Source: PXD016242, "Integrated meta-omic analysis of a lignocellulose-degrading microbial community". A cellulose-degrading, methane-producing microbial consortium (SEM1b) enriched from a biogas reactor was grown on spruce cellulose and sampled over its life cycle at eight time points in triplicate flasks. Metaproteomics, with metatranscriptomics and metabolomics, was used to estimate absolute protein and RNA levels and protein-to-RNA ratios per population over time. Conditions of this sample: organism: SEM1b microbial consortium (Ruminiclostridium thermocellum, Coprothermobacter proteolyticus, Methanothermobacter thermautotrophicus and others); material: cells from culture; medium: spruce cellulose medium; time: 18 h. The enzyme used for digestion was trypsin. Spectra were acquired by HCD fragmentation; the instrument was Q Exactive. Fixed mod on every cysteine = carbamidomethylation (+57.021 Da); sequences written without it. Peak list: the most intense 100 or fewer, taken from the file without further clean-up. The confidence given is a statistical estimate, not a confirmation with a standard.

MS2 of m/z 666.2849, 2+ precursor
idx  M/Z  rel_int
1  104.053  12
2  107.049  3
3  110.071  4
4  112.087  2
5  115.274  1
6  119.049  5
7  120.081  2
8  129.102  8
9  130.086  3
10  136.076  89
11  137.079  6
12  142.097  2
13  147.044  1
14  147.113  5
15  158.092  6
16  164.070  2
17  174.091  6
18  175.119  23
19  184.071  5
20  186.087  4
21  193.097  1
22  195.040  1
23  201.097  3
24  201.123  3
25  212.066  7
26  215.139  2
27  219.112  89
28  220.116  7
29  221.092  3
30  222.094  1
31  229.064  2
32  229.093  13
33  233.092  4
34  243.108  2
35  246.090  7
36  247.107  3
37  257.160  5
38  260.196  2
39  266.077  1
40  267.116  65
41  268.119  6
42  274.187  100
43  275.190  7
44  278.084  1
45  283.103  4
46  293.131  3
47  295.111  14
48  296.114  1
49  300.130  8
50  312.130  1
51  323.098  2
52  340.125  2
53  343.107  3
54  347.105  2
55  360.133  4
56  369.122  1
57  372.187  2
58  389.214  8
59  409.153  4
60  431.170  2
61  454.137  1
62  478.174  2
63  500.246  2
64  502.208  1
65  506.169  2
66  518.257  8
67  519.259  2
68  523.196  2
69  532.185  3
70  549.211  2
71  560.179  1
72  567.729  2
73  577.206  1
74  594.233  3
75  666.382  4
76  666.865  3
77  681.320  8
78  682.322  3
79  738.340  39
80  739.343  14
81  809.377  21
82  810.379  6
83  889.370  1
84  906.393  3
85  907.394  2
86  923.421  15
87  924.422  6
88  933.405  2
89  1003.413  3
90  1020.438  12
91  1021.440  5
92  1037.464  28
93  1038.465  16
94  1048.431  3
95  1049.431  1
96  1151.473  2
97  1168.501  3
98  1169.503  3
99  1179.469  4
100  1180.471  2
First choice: YMNNAGYEDVR
Confidence in the match: 0.99
Molecular formula: C56H82N16O20S
Theoretical neutral mass: 1330.5612 Da
Precursor mass error: -4.5 ppm
Bonds covered: 10 of 10
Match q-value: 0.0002
Protein: Aminotransferase (Cthe_0580, A3DCY7)
Observed mass: 1330.555 Da
Order taken from the database: none
Assignments: 104.05 [imm. M]; 112.09 [imm. R-NH3]; 136.08 [imm. Y]; 137.08 [imm. Y isotope]; 158.09 [y_1-NH3]; 175.12 [y_1]; 186.09 [int NA]; 193.10 [int GY-CO]; 201.10 [int NN-CO]; 221.09 [int GY]; 229.09 [int NN]; 243.11 [int NAG]; 246.09 [int MN]; 257.16 [y_2-NH3]; 267.12 [a_2]; 268.12 [a_2 isotope]; 274.19 [y_2]; 275.19 [y_2 isotope]; 295.11 [b_2]; 296.11 [b_2 isotope]; 300.13 [int NNA]; 360.13 [int MNN]; 372.19 [y_3-NH3]; 389.21 [y_3]; 409.15 [b_3]; 431.17 [int MNNA]; 500.25 [y_4-H2O]; 506.17 [b_4-NH3]; 518.26 [y_4]; 519.26 [y_4 isotope]; 523.20 [b_4]; 577.21 [b_5-NH3]; 594.23 [b_5]; 681.32 [y_5]; 682.32 [y_5 isotope]; 738.34 [y_6]; 739.34 [y_6 isotope]; 809.38 [y_7]; 810.38 [y_7 isotope]; 906.39 [y_8-NH3]; 907.39 [y_8-NH3 isotope]; 923.42 [y_8]; 924.42 [y_8 isotope]; 1020.44 [y_9-NH3]; 1021.44 [y_9-NH3 isotope]; 1037.46 [y_9]; 1038.47 [y_9 isotope]; 1151.47 [y_10-NH3]; 1168.50 [y_10]; 1169.50 [y_10 isotope]